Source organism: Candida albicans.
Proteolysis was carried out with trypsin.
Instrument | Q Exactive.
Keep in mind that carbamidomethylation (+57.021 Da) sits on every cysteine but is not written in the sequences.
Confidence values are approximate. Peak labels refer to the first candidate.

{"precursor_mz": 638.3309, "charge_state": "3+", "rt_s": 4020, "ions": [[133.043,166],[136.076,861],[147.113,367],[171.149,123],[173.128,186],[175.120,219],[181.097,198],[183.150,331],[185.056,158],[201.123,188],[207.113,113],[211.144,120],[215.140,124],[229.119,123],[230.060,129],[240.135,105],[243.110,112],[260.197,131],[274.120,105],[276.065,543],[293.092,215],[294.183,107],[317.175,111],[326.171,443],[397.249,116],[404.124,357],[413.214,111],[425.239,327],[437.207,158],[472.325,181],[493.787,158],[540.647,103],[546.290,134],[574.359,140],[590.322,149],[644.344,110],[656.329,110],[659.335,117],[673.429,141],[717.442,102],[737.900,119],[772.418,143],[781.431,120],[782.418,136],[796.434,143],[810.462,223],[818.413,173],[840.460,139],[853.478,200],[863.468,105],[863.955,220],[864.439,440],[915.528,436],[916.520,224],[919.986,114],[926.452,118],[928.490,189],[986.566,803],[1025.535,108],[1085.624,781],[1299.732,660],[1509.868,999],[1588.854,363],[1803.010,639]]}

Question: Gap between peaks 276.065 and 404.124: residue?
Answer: The two peaks differ by 128.059; this matches glutamine (Q), residue mass 128.059.

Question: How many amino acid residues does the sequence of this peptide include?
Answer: Number of residues: 17.

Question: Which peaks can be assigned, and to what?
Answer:
- 147.113: y1+
- 260.197: y2+
- 574.359: y5+
- 673.429: y6+
- 915.528: y8+
- 986.566: y9+
- 493.787: y9++
- 1085.624: y10+
- 1299.732: y12+
- 1509.868: y14+
- 276.065: b2+
- 404.124: b3+
- 810.462: y15-H2O++
- 133.043: a1+
- 326.171: int PID
- 413.214: int VANQ
- 425.239: int PIDV

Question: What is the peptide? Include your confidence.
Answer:
1. CDQPIDVVANQVKDALK | 0.99

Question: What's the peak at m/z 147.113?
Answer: The signal at m/z 147.113 corresponds to y1+, namely the last residue (K), charge 1+.